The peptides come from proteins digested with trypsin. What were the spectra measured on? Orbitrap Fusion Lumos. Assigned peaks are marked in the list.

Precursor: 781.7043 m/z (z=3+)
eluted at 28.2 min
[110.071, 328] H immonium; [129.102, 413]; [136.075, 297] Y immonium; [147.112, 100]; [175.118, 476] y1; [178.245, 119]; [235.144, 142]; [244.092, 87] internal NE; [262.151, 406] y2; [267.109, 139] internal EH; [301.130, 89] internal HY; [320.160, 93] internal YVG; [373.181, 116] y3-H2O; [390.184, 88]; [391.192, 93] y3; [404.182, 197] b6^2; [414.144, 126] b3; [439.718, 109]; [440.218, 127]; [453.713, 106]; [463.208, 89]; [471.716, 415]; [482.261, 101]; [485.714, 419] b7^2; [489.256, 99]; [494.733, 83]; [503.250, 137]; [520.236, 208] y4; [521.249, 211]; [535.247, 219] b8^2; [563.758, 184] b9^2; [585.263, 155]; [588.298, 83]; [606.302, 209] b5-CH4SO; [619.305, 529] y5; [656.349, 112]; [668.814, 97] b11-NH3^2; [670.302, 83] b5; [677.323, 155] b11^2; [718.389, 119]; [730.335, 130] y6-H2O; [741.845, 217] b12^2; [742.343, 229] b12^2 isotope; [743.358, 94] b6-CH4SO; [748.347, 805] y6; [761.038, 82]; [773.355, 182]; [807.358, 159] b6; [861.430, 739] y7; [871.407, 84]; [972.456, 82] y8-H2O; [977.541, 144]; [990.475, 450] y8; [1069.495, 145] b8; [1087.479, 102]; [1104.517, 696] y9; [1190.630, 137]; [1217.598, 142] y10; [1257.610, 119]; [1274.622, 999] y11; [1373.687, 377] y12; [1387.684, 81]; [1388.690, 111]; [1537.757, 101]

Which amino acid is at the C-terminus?
Arginine, written R.

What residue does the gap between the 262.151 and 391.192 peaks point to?
The observed gap, 129.041, agrees with the residue mass of glutamate (E), 129.043.

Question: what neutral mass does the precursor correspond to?
Using (m/z − 1.00728) × 3, the mass is 2342.091 Da.

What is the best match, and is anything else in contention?
1) M(ox)EHKQHYVGLNELEVEESR: 99%

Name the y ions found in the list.
y1, y2, y3, y4, y5, y6, y7, y8, y9, y10, y11 and y12.

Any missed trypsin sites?
No cut occurred after K4, so the count is 1.

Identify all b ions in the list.
b3, b5, b6, b7, b8, b9, b11 and b12.